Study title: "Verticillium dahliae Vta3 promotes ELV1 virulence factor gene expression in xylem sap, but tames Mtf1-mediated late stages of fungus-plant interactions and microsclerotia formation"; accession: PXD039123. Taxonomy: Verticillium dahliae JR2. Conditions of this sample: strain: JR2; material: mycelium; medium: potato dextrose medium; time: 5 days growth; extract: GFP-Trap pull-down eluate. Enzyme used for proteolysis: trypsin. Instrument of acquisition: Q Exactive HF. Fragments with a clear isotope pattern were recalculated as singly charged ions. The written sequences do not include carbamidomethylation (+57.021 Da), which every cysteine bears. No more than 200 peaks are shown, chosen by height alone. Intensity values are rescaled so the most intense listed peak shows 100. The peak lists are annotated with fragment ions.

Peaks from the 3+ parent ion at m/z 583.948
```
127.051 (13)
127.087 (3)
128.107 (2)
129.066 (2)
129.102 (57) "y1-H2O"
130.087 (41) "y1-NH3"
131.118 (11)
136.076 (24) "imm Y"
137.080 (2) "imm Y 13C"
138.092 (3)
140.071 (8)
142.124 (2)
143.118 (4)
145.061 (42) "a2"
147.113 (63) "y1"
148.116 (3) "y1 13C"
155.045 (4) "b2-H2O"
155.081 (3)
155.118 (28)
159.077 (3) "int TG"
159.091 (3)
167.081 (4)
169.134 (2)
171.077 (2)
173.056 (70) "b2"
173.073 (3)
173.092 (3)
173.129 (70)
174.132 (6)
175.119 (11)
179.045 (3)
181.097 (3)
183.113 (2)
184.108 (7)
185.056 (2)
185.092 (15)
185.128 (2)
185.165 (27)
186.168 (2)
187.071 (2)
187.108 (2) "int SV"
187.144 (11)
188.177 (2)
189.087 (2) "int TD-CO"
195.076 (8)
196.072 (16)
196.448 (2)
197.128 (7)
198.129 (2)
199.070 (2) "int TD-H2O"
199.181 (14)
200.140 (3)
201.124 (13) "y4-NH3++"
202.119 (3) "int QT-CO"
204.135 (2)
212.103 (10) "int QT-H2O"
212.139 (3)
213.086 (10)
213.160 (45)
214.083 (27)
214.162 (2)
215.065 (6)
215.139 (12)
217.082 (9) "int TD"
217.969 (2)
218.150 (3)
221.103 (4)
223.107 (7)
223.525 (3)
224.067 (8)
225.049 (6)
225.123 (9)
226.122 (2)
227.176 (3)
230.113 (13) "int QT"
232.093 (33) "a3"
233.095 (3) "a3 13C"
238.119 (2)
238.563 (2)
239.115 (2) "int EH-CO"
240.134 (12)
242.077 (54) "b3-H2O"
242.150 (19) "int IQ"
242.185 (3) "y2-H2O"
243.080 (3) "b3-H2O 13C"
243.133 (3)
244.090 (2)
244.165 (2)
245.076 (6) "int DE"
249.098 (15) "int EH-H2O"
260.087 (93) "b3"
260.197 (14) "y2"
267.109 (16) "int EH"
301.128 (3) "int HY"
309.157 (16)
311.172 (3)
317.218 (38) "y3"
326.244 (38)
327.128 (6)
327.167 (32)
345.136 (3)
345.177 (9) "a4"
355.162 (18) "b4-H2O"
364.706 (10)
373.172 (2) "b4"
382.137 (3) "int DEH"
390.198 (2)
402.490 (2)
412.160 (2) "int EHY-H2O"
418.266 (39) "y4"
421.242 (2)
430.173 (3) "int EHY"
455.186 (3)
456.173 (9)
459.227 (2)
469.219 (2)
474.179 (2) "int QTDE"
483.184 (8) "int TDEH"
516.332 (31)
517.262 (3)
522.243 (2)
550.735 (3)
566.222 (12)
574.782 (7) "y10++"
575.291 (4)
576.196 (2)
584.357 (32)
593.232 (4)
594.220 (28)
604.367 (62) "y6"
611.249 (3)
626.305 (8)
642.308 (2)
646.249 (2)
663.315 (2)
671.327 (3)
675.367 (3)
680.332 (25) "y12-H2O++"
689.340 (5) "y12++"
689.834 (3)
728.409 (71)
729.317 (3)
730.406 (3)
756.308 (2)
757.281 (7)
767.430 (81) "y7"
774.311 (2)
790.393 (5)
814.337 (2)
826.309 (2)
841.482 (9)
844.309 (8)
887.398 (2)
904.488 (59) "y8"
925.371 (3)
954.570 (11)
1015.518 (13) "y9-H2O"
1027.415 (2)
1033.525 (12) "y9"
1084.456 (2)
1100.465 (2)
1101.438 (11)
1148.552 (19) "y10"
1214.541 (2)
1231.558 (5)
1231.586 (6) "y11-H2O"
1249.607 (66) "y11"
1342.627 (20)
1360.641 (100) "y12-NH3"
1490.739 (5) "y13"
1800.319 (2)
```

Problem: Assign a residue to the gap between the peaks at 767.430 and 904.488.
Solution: That is a gap of 137.058, so it matches histidine (H) (residue mass 137.059).

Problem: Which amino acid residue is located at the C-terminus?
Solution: Lysine, K.

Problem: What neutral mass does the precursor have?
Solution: By the relation M = (m/z − 1.00728) × 3, M is 1748.822 Da.

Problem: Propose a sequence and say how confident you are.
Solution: DGSIQTDEHYSVTGLK
Assignment confidence: very high

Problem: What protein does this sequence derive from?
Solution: Rieske domain-containing protein (VDGE_06722, A0A444RVY4), residues 427 to 442; the same sequence is also encoded elsewhere (other genes: 1).

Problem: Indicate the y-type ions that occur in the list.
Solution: y1, y2, y3, y4, y6, y7, y8, y9, y10, y11, y12 and y13.

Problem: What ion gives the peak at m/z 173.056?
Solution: The peak at m/z 173.056 is b2: the first 2 residues (DG), charge 1+.